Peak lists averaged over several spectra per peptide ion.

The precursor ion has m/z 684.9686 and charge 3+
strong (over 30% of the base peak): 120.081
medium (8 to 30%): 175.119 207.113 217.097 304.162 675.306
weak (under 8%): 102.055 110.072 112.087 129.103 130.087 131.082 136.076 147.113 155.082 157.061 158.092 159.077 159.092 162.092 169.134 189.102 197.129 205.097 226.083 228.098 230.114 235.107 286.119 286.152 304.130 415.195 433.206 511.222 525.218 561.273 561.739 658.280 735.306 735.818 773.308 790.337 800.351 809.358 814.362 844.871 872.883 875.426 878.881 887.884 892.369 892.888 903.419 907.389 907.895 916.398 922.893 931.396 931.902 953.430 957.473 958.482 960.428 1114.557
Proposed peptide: FSSAFSALAETLDNQEER and a potassium ion in place of a proton (+37.956 Da), position not fixed by the fragments
Conf.: confident, 99%
Other possibilities: none
Protein match: Chain length determinant protein (wzzB, P76372)
Residues: 99-116
Peak labels: [(175.12, "y1+"), (304.16, "y2+"), (433.21, "y3+"), (561.27, "y4+"), (675.31, "y5+"), (790.34, "y6+"), (903.42, "y7+"), (953.43, "y17++"), (235.11, "b2+"), (158.09, "y1-NH3+"), (286.15, "y2-H2O+"), (415.20, "y3-H2O+"), (658.28, "y5-NH3+"), (773.31, "y6-NH3+"), (304.13, "b3-H2O+"), (207.11, "a2+"), (131.08, "SA-CO internal"), (159.08, "SA internal"), (102.06, "immonium E"), (112.09, "immonium R-NH3"), (120.08, "immonium F")]

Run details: Sample source (organism): Escherichia coli. The fragments were produced by HCD.